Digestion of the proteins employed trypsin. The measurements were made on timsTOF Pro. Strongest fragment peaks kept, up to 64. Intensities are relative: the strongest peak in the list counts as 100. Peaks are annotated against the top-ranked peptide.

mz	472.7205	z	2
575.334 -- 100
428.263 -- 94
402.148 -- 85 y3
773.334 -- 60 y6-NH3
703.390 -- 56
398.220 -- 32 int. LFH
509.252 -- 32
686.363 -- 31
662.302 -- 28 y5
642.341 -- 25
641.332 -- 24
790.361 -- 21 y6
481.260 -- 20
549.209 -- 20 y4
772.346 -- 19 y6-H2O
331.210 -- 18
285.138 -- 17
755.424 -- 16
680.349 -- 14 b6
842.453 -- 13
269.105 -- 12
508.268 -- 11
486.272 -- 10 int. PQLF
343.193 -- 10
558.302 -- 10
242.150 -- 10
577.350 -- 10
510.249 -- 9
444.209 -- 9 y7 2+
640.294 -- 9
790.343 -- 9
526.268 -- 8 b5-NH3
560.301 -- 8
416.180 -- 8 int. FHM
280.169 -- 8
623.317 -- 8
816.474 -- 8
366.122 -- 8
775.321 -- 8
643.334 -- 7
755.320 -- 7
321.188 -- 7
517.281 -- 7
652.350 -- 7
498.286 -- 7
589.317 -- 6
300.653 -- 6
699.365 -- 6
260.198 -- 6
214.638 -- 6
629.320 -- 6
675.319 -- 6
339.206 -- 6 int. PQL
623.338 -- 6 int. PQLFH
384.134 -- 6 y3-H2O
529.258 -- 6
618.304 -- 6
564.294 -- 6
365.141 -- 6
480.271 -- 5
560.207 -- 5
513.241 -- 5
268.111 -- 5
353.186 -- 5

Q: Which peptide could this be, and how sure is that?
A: GPQLFHMD
Chance of being right: 0.99

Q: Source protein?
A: Proteasome subunit alpha type-5 (PSMA5, P28066), residues 150 to 157.

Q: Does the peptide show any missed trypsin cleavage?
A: None were missed.